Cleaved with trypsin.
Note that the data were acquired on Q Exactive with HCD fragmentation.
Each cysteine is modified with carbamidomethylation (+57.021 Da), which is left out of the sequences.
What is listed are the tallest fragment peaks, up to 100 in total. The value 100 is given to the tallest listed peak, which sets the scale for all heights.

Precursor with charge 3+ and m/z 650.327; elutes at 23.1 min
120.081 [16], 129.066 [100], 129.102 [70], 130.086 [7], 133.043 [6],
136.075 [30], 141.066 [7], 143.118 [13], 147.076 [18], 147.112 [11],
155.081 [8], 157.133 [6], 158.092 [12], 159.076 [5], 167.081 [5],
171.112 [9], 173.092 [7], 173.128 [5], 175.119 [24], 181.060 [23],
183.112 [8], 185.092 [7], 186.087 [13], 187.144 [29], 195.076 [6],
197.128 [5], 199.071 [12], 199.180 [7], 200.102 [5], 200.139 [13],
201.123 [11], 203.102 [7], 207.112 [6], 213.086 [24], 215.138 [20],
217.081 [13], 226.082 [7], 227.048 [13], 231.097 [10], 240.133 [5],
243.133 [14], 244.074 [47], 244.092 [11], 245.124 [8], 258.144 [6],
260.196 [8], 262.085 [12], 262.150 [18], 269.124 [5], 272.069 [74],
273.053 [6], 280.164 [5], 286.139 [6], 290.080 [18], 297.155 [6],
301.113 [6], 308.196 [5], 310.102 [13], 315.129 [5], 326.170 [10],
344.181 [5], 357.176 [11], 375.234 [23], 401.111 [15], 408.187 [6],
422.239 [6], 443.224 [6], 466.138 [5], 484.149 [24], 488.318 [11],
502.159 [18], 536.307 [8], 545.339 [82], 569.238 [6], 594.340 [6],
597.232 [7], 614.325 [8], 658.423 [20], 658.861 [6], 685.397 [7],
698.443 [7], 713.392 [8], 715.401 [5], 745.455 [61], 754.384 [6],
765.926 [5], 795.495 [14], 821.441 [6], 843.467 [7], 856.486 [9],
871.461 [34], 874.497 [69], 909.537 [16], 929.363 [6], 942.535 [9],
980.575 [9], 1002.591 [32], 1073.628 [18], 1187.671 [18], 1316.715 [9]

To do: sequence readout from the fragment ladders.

With m/z 650.327 and charge 3+, the precursor has a neutral mass of 1947.959 Da.

Reading the y ions from the C-terminus, with water plus a proton (19.018) as the start:
y1 175.119: +156.101 = R
y2 262.150: +87.031 = S
y3 375.234: +113.084 = L/I
y4 488.318: +113.084 = L/I
y5 545.339: +57.021 = G
y6 658.423: +113.084 = L/I
y7 745.455: +87.032 = S
y8 874.497: +129.042 = E
y9 1002.591: +128.094 = K
y10 1073.628: +71.037 = A
y11 1187.671: +114.043 = N
y12 1316.715: +129.044 = E
End of the y ladder to MH+: 632.25 = unidentified residues

From these steps alone: [632.25]ENAKESLGLLSR. Each L may be isoleucine.

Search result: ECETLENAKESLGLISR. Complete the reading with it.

Gap 632.25 -> EC[Carbamidomethyl]ETL (632.248)
Its calculated mass is 1947.957 Da, and the precursor gives 1947.959.

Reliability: firm
Annotated peaks: [(175.119, "y1"), (262.150, "y2"), (375.234, "y3"), (488.318, "y4"), (545.339, "y5"), (658.423, "y6"), (745.455, "y7"), (874.497, "y8"), (1002.591, "y9"), (1073.628, "y10"), (1187.671, "y11"), (594.340, "y11²⁺"), (1316.715, "y12"), (658.861, "y12²⁺"), (715.401, "y13²⁺"), (765.926, "y14²⁺"), (290.080, "b2"), (158.092, "y1-NH3"), (245.124, "y2-NH3"), (856.486, "y8-H2O"), (821.441, "y15-H2O²⁺"), (272.069, "b2-H2O"), (401.111, "b3-H2O"), (502.159, "b4-H2O"), (929.363, "b8-H2O"), (262.085, "a2"), (240.133, "internal SLG-H2O"), (258.144, "internal SLG"), (315.129, "internal ENA"), (326.170, "internal ETL-H2O"), (344.181, "internal ETL"), (357.176, "internal LEN"), (443.224, "internal ENAK"), (133.043, "Imm-C(cam)")]